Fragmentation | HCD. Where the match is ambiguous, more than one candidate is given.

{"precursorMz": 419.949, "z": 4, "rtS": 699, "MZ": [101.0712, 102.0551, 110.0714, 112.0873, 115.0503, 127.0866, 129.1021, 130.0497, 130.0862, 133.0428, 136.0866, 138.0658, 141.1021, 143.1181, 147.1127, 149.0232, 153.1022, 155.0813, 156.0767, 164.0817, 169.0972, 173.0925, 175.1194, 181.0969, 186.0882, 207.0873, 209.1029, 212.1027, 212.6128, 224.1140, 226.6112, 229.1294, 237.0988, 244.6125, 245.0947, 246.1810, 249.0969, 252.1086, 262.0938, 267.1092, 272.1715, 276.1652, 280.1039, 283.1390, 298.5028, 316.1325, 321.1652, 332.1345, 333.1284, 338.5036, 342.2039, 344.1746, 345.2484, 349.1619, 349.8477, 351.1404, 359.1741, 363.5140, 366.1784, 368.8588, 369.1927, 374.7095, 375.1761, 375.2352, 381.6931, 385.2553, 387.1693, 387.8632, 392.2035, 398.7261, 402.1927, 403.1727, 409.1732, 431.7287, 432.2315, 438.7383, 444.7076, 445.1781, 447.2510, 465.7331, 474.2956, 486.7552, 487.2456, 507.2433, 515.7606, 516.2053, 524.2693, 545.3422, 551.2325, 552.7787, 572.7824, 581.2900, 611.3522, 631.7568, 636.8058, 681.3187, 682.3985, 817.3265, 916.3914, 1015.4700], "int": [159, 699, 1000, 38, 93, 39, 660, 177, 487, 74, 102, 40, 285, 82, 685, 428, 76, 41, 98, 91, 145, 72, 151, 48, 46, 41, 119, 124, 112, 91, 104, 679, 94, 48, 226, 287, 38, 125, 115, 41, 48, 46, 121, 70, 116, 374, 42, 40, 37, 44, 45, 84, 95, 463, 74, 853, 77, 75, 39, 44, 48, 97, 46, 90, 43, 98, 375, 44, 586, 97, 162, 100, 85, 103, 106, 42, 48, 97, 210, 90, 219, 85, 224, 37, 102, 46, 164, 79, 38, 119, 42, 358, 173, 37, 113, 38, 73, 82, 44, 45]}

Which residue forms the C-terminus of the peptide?
K, lysine.

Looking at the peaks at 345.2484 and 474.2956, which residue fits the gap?
The spacing of 129.0472 matches glutamate (E), whose residue mass is 129.0426.

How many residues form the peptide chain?
Residue count: 16.

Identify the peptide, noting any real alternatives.
APM[Oxidation]AEGGGQNHHEVVK
How sure: 99%
Other candidates: none in contention

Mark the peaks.
imm. H at 110.0714, imm. E at 102.0551, y1+ at 147.1127, y1-H2O+ at 129.1021, y1-NH3+ at 130.0862, b4+ at 387.1693, b3+ at 316.1325, y11++ at 581.2900, y2+ at 246.1810, a2+ at 141.1021, y8-NH3++ at 487.2456, y4+ at 474.2956, y5+ at 611.3522, y9++ at 524.2693, y15++++ at 402.1927, imm. Q at 101.0712, b2+ at 169.0972, y10++ at 552.7787, y12-H2O++ at 636.8058, y7++ iso1 at 432.2315, y7++ at 431.7287, y9-NH3++ at 515.7606, y6++ at 374.7095, int(PM[Oxidation]AE) at 445.1781, y3+ at 345.2484, y8-H2O++ at 486.7552, a4+ at 359.1741, y9+++ at 349.8477, y10+++ iso1 at 369.1927, b5+ at 516.2053, y10+++ at 368.8588, y11+++ at 387.8632, y11-NH3++ at 572.7824, int(HEV) at 366.1784